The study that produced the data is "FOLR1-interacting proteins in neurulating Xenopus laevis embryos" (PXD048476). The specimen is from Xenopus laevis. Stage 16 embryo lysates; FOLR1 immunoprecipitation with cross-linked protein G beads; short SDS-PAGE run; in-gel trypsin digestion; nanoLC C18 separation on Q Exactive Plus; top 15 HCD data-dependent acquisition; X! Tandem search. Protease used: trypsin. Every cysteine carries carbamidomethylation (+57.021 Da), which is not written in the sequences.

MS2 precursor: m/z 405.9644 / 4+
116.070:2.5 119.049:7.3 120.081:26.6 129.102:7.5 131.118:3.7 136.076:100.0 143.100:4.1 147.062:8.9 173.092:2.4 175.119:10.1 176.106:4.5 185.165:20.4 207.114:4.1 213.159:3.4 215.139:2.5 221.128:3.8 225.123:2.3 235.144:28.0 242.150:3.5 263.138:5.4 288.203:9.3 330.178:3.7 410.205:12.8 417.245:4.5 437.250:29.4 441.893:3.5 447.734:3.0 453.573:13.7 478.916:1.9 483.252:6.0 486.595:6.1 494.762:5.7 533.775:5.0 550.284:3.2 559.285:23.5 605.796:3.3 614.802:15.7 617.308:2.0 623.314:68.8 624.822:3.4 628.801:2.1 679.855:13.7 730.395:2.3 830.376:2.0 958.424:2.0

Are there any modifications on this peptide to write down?
The answer is yes: deamidation on Q11.

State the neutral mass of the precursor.
Applying (m/z − 1.00728) × 4 yields 1619.828 Da.

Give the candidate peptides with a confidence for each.
YVIQEDKRGDQ[Deamidated]IR
Conf.: 0.99

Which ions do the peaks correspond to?
136.08 → immonium Y
175.12 → y1
185.17 → int. VI-CO
213.16 → int. VI
235.14 → a2
242.15 → int. IQ
263.14 → b2
288.20 → y2
330.18 → y8³⁺
417.25 → y3
437.25 → y7²⁺
453.57 → y11³⁺
486.60 → y12³⁺
494.76 → y8²⁺
550.28 → y9-H2O²⁺
559.29 → y9²⁺
614.80 → y10-NH3²⁺
623.31 → y10²⁺
679.86 → y11²⁺

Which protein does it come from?
Vitellogenin-A2 (P18709), residues 166 to 178; number of other genes with the same peptide: 1.

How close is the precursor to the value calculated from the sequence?
The computed m/z is 405.9640; the error is therefore +1.1 ppm.

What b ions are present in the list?
b2.

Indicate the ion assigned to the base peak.
It is immonium Y at m/z 136.076: the immonium ion of tyrosine.